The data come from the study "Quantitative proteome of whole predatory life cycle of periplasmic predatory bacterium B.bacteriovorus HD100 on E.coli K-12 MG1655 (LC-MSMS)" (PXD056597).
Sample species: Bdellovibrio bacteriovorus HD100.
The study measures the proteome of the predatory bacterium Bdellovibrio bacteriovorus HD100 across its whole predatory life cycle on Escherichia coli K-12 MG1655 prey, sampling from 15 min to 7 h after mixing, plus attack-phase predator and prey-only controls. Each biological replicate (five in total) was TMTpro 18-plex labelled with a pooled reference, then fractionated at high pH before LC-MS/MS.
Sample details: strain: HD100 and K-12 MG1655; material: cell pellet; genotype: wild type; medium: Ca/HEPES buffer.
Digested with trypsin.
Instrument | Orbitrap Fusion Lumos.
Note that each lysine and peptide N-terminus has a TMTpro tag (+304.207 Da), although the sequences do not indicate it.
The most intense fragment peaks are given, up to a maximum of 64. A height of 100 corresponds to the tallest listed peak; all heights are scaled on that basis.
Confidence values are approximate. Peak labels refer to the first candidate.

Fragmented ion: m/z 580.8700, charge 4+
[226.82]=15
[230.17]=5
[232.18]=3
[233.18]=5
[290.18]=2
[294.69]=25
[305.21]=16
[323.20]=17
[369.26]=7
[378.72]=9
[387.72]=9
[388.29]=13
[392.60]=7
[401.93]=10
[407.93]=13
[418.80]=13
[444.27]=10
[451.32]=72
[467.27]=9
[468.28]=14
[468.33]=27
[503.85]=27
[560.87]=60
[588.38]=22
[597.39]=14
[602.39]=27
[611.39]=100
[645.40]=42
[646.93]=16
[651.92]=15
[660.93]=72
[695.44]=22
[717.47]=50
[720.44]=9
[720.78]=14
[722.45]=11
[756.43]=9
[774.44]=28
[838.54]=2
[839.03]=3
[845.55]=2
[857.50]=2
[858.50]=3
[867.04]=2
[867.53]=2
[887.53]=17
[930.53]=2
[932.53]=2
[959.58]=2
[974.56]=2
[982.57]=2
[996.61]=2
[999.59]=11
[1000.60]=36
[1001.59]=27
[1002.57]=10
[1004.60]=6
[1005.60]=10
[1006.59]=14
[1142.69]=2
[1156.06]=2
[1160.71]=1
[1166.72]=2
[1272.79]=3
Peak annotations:
- 451.32: y1 +K
- 588.38: y2 +H
- 294.69: y2(2+)
- 645.40: y3 +G
- 323.20: y3(2+)
- 774.44: y4 +E
- 387.72: y4(2+)
- 887.53: y5 +L
- 444.27: y5(2+)
- 369.26: b1(2+) +K
- 418.80: b2(2+) +V
- 468.33: b3(2+) +V
- 503.85: b4(2+) +A
- 560.87: b5(2+) +N
- 611.39: b6(2+) +T
- 660.93: b7(2+) +V
- 717.47: b8(2+) +L
- 838.54: b10(2+) +LE
- 867.04: b11(2+) +G
- 756.43: y4-H2O
- 378.72: y4-H2O(2+)
- 602.39: b6-H2O(2+)
- 651.92: b7-H2O(2+)
- 305.21: intact tag
- 839.03: b10(2+) iso1
Putative peptide: KVVANTVLLEGHK
Est. probability: 0.99
Modifications: only the fixed ones
Formula: C87[13C]21H185N21[15N]6O27
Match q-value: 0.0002
Protein: Endonuclease MutS2 (mutS, Q6MNH7)
Taxon: Bdellovibrio bacteriovorus
Neutral mass: 2319.451 Da